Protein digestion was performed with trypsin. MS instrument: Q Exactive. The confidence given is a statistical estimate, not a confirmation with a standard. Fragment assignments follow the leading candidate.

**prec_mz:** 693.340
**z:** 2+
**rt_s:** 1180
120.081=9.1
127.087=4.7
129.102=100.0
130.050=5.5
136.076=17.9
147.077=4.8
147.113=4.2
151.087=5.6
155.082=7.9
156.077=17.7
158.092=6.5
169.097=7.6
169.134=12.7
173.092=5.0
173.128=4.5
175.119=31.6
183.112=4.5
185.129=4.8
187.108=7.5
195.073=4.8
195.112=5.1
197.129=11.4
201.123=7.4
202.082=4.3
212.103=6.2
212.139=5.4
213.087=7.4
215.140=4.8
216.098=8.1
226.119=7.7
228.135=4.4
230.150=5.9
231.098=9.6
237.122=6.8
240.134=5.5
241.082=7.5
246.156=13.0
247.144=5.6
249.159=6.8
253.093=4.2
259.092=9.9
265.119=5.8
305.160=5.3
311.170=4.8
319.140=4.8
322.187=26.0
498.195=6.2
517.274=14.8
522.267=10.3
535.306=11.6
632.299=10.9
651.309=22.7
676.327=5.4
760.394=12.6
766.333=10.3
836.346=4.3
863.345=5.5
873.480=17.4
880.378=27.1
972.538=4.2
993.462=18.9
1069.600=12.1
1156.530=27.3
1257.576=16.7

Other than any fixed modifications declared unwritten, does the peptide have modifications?
The answer is no.

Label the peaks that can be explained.
175.12	y1 +R
322.19	y2 +F
522.27	y4 +AE
651.31	y5 +E
766.33	y6 +D
880.38	y7 +N
993.46	y8 +I
1156.53	y9 +Y
1257.58	y10 +T
230.15	b2 +KT
158.09	y1-17
305.16	y2-17
863.35	y7-17
212.14	b2-18
120.08	imm(F)
136.08	imm(Y)

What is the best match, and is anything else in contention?
KTYINDEAEFR
How sure: high, 99%
Probably mixed in: ISNPVLKDNVER, 2+, precursor 692.38. Ions: b2 201.12, y4 517.27, y5 632.30, y6 760.39, y7 873.48, y9 1069.60